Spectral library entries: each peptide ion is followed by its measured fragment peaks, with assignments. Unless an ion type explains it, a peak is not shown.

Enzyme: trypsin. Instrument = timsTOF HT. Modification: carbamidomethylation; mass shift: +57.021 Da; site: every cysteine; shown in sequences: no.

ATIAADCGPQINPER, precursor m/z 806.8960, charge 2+
[
x: 286.180 h: 12 ion: b_3
x: 357.211 h: 22 ion: b_4
x: 401.214 h: 100 ion: y_3
x: 443.168 h: 10 ion: internal CGPQ
x: 515.253 h: 60 ion: y_4
x: 535.753 h: 13 ion: y_9++
x: 543.272 h: 22 ion: b_6
x: 628.332 h: 10 ion: y_5
x: 664.305 h: 32 ion: y_12++
x: 703.301 h: 13 ion: b_7
x: 720.851 h: 40 ion: y_13++
x: 853.454 h: 61 ion: y_7
x: 910.467 h: 50 ion: y_8
x: 985.451 h: 15 ion: b_10
x: 1070.499 h: 29 ion: y_9
x: 1098.517 h: 12 ion: b_11
x: 1185.530 h: 14 ion: y_10
x: 1212.566 h: 16 ion: b_12
x: 1256.574 h: 42 ion: y_11
]
ID confidence: high, 99%

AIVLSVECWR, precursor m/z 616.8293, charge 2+
[
x: 284.198 h: 8 ion: b_3
x: 326.242 h: 1 ion: internal IVL
x: 397.278 h: 1 ion: b_4
x: 484.309 h: 2 ion: b_5
x: 515.762 h: 3 ion: y_8-H2O++
x: 521.226 h: 8 ion: y_3
x: 607.813 h: 2 ion: p-H2O++
x: 650.273 h: 24 ion: y_4
x: 749.341 h: 22 ion: y_5
x: 818.366 h: 4 ion: y_6-H2O
x: 836.372 h: 100 ion: y_6
x: 931.457 h: 2 ion: y_7-H2O
x: 949.457 h: 44 ion: y_7
x: 1048.523 h: 33 ion: y_8
]
ID confidence: high, 99%

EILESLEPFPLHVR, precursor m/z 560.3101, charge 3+
[
x: 243.134 h: 3 ion: b_2
x: 356.219 h: 3 ion: b_3
x: 467.253 h: 3 ion: b_4-H2O
x: 488.777 h: 13 ion: y_8-H2O++
x: 572.291 h: 11 ion: b_5
x: 597.836 h: 13 ion: y_10++
x: 621.382 h: 63 ion: y_5
x: 685.378 h: 5 ion: b_6
x: 768.452 h: 18 ion: y_6
x: 814.415 h: 5 ion: b_7
x: 865.503 h: 100 ion: y_7
x: 976.531 h: 15 ion: y_8-H2O
x: 994.548 h: 17 ion: y_8
x: 1323.710 h: 12 ion: y_11
x: 1436.792 h: 14 ion: y_12
]
ID confidence: high, 99%

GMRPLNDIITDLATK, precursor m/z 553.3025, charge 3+
[
x: 415.253 h: 5 ion: y_4-NH3
x: 432.282 h: 12 ion: y_4
x: 547.314 h: 7 ion: y_5
x: 555.306 h: 6 ion: b_5
x: 648.357 h: 66 ion: y_6
x: 743.430 h: 8 ion: y_7-H2O
x: 761.440 h: 55 ion: y_7
x: 784.378 h: 100 ion: b_7
x: 856.519 h: 4 ion: y_8-H2O
x: 869.471 h: 18 ion: a_8
x: 874.527 h: 7 ion: y_8
x: 897.460 h: 17 ion: b_8
]
ID confidence: high, 99%